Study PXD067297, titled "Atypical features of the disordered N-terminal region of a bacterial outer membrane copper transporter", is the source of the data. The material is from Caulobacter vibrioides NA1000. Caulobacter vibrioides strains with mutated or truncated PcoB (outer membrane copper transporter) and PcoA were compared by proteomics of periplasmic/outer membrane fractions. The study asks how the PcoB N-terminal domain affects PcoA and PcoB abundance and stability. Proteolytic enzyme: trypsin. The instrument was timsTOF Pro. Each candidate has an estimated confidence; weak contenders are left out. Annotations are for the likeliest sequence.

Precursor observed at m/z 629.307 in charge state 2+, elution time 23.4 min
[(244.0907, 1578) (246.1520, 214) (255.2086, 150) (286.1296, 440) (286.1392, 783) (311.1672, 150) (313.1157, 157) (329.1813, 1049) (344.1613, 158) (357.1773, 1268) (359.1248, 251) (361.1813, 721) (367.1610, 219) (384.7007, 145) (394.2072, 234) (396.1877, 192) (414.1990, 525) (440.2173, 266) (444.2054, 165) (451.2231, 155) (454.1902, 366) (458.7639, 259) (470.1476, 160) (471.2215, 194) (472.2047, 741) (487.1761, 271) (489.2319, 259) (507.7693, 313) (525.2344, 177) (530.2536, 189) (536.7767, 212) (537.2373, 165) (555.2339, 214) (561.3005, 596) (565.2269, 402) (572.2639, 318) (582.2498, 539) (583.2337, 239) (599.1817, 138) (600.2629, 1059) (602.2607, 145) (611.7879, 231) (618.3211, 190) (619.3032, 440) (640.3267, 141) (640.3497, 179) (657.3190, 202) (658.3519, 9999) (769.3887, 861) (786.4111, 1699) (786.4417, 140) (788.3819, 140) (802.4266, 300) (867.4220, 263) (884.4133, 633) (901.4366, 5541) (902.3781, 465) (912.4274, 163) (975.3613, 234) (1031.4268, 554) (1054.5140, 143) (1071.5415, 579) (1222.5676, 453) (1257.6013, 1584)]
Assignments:
361.1813	y3
561.3005	y5
658.3519	y6
786.4111	y7
901.4366	y8
451.2231	y8++
507.7693	y9++
1071.5415	y10
244.0907	b3
357.1773	b4
472.2047	b5
600.2629	b6
344.1613	y3-NH3
640.3497	y6-H2O
769.3887	y7-NH3
384.7007	y7-H2O++
884.4133	y8-NH3
1054.5140	y10-NH3
454.1902	b5-H2O
582.2498	b6-H2O
583.2337	b6-NH3
329.1813	a4
572.2639	a6
1257.6013	parent
286.1392	internal-GID
414.1990	internal-GIDQ
ID: DAGIDQPSIDAR 0.99
Modified residues: none
Elemental formula: C51H84N16O21
Monoisotopic mass: 1256.5997 Da
From protein: Release factor glutamine methyltransferase (prmC, Q9A9T7)
Location: 18-29
Protein's organism: Caulobacter vibrioides
Measured neutral mass: 1256.599 Da